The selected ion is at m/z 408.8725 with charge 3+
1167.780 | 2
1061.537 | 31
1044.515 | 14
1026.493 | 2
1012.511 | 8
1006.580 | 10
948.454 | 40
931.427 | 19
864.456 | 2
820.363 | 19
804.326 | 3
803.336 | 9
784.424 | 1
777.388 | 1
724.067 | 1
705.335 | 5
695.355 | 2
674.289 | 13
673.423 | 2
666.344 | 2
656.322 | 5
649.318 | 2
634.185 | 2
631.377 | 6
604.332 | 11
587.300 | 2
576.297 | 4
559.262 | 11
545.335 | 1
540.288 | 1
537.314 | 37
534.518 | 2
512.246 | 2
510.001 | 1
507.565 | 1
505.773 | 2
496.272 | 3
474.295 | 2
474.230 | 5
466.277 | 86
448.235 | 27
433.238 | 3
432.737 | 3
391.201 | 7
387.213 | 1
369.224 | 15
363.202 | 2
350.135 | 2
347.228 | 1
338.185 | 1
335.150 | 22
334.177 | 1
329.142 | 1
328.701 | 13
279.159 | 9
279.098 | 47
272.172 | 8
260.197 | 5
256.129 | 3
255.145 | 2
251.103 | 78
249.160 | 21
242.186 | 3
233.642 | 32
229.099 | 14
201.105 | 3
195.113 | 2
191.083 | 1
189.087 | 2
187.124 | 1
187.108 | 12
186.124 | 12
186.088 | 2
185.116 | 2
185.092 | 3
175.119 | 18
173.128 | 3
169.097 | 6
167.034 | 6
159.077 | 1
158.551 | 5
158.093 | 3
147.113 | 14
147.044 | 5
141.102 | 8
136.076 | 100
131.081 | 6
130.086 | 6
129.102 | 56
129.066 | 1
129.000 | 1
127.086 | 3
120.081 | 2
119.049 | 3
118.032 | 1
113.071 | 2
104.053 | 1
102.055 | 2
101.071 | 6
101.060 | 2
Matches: {"YLKDEQLC(+57.02)R": "99%"}
Formula: C52H85N15O17S
Precursor error: -1.0 ppm
Explained intensity: 35%
Cleavages seen: 8 of 8
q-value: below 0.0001
Protein: Lysine-specific demethylase 9 (RSBN1, Q5VWQ0)
Species: Homo sapiens
Residues the ladder does not order: none
What each peak is:
ion	m/z
Imm-Y	136.076
y7	948.454
y8	1061.537
y3	448.235
y2	335.150
a2	249.160
y7-NH3	931.427
y6	820.363
y1	175.119
y8-NH3	1044.515
y4-NH3	559.262
y6-NH3	803.336
Imm-Q	101.071
y5	705.335
y4	576.297
y1-NH3	158.093
Imm-E	102.055
b5	649.318
b6	777.388

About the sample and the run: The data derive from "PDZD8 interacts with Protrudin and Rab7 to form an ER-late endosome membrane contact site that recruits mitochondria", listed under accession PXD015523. Organism(s): Homo sapiens. Experimental condition: strain: HCT116; material: cells; treatment: DSP crosslinking; extract: immunoprecipitation, on-bead tryptic digest. Cleavage enzyme: trypsin. The instrument in this experiment was Q Exactive Plus. Fragment peaks have been charge-reduced to 1+ wherever their charge could be determined.